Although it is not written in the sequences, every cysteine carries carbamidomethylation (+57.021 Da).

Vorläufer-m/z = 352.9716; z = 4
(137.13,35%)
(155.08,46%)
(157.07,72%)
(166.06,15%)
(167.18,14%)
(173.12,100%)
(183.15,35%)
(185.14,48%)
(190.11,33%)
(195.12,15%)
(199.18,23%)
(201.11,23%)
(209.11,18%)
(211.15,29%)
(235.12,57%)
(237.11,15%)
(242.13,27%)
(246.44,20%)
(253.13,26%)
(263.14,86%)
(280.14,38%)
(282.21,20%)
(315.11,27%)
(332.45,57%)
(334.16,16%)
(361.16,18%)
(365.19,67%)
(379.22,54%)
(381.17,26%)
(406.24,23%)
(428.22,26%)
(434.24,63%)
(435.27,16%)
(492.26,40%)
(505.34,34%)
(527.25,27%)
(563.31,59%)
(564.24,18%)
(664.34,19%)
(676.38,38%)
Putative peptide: LR[Label:13C(6)15N(4)]PGVSILALHGR[Label:13C(6)15N(4)] 0.99
Formula: C50[13C]12H109N13[15N]8O15
Monoisotopic mass: 1407.8577 Da
Mass error: -0.3 ppm
Matched intensity: 35%
Protein: Probable ATP-dependent RNA helicase DDX10 (DDX10, Q13206)
What each peak is: y1 185.14; y2 242.13; y3 379.22; y3(2+) 190.11; y4 492.26; y5 563.31; y5(2+) 282.21; y6 676.38; b2 280.14; b4 434.24; y3-H2O 361.16; a4 406.24; b4 13C 435.27; y5 13C 564.24

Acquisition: Material from Homo sapiens was analysed. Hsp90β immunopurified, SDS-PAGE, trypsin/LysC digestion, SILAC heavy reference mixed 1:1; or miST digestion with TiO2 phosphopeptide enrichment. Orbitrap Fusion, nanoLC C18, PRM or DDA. Spectra were acquired on Orbitrap Fusion. Expect fragment mass errors of up to 0.5 m/z.